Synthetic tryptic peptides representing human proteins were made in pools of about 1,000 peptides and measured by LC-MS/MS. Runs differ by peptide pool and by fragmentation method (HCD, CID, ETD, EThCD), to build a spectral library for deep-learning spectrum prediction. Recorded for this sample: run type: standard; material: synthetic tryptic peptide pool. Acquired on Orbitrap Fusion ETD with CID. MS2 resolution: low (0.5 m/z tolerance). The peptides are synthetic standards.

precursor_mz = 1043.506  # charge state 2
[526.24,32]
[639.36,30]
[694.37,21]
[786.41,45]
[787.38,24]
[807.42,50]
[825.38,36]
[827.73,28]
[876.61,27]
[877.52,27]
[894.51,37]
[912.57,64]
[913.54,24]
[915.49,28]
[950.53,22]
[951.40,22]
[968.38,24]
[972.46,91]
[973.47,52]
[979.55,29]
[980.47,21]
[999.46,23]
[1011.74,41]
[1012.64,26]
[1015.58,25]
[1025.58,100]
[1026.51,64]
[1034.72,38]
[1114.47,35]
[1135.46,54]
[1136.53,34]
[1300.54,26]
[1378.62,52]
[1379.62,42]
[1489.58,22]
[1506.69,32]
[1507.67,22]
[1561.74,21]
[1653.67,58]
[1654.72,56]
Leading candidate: YVAVFQDQYGEFLELQH
Chance of being right: 0.90
Could also be: none in contention
Modified residues: none
Calculated monoisotopic mass: 2084.9844 Da
Bond coverage: 10 of 16
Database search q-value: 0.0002
Neutral mass: 2084.997 Da
Termini: one end was not made by the enzyme
Assigned peaks:
  526.24 y4
  639.36 y5
  786.41 y6
  915.49 y7
  972.46 y8
  1135.46 y9
  1378.62 y11
  1506.69 y12
  1653.67 y13
  827.73 y13²⁺
  912.57 y15²⁺
  1114.47 b9
  1300.54 b11
  1489.58 y12-NH3
  1034.72 precursor-H2O²⁺
  787.38 y6 iso1
  973.47 y8 iso1
  1136.53 y9 iso1
  1379.62 y11 iso1
  1507.67 y12 iso1
  1654.72 y13 iso1